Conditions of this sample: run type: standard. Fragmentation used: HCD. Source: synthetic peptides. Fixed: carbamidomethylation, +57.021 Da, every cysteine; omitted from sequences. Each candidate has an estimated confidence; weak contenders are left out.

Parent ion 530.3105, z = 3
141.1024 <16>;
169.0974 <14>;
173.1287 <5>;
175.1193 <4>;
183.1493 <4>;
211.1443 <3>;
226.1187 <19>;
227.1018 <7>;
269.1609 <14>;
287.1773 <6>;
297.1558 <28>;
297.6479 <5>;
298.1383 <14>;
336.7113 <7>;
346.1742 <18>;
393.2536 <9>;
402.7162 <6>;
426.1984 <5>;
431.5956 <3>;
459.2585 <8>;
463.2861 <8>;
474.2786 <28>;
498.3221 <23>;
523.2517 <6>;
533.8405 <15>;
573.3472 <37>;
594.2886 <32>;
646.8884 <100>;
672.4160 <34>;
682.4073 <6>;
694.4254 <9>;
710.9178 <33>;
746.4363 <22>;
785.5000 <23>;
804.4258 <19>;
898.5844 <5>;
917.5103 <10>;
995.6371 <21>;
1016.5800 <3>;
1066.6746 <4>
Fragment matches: a2 = 141.10, b2 = 169.10, y1 = 175.12, internal-PI-CO = 183.15, internal-PI = 211.14, b3 = 226.12, internal-PE = 227.10, a4 = 269.16, y5++ = 287.18, b4 = 297.16, internal-APE = 298.14, y6++ = 336.71, y7++ = 393.25, y4 = 474.28, y9++ = 498.32, b6 = 523.25, y10++ = 533.84, y5 = 573.35, b7 = 594.29, y12++ = 646.89, y6 = 672.42, y13++ = 682.41, y14++ = 710.92, y15++ = 746.44, y7 = 785.50, b9 = 804.43, y8 = 898.58, b10 = 917.51, y9 = 995.64, b11 = 1016.58, y10 = 1066.67
Top candidate: PAGAPEAPILVVGNKR
Confidence in the match: firm
Molecular formula: C71H121N21O20
Precursor error: -0.0 ppm
Share of listed intensity explained: 89%
Order taken from the database: P5-E6, G13-K15